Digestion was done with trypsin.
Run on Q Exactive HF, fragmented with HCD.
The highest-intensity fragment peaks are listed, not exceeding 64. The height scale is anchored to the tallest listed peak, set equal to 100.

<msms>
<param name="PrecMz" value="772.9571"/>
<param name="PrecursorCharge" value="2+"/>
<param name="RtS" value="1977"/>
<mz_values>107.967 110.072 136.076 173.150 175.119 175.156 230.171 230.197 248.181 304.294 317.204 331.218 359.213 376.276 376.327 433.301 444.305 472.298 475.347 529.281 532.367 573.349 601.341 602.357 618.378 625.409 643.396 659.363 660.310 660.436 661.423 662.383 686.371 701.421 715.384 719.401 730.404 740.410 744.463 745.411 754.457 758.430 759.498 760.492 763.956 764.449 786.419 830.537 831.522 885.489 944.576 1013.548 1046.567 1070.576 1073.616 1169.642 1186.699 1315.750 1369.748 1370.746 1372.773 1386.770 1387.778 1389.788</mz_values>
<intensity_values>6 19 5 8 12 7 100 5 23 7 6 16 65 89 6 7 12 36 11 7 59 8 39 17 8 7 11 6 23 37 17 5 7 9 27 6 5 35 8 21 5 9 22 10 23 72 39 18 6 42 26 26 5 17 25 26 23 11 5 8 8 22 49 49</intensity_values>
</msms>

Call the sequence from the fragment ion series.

The precursor ion (m/z 772.9571, charge 2+) has a neutral mass of 1543.900 Da.

y ions, from the C-terminus, starting at water plus a proton (19.018):
y1 376.276: +357.258 = K(+229.16)
y2 475.347: +99.071 = V
y3 532.367: +57.020 = G
y5 759.498: +227.131 = possibly A + R, or L/I + N, or Q + V (order not shown)
y6 830.537: +71.039 = A
y7 944.576: +114.039 = N
y8 1073.616: +129.040 = tentatively E
y9 1186.699: +113.083 = L/I
The gap from the last y ion to the whole peptide (MH+) is 358.21, which corresponds to E with the terminal +229.16

Starting from a proton (1.007), the b series reads from the N-terminus:
b1 359.213: +358.206 = E with the terminal +229.16
b2 472.298: +113.085 = L/I
b3 601.341: +129.043 = tentatively E
b4 715.384: +114.043 = N
b5 786.419: +71.035 = A
b6 885.489: +99.070 = V
b7 1013.548: +128.059 = Q
b8 1070.576: +57.028 = G
b9 1169.642: +99.066 = V
MH+ less water exceeds the last b ion by 357.25, corresponding to K(+229.16)

Partial sequence: (+229.16)-EL{129.043}NAVQGVK(+229.16). I and L are not distinguished.

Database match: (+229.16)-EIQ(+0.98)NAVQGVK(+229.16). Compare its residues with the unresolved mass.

129.043: Q(+0.98), 129.043 by calculation
The whole peptide comes to 1543.898 Da, against 1543.900 measured.

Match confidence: 99%
Matched peaks: 230.171: whole tag; 331.218: a1; 359.213: b1; 376.276: y1; 444.305: a2; 472.298: b2; 475.347: y2; 532.367: y3; 573.349: a3; 601.341: b3; 643.396: y4-NH3; 715.384: b4; 758.430: a5; 759.498: y5; 763.956: parent-H2O²⁺; 764.449: parent-NH3²⁺; 786.419: b5; 830.537: y6; 885.489: b6; 944.576: y7; 1013.548: b7; 1070.576: b8; 1073.616: y8; 1169.642: b9; 1186.699: y9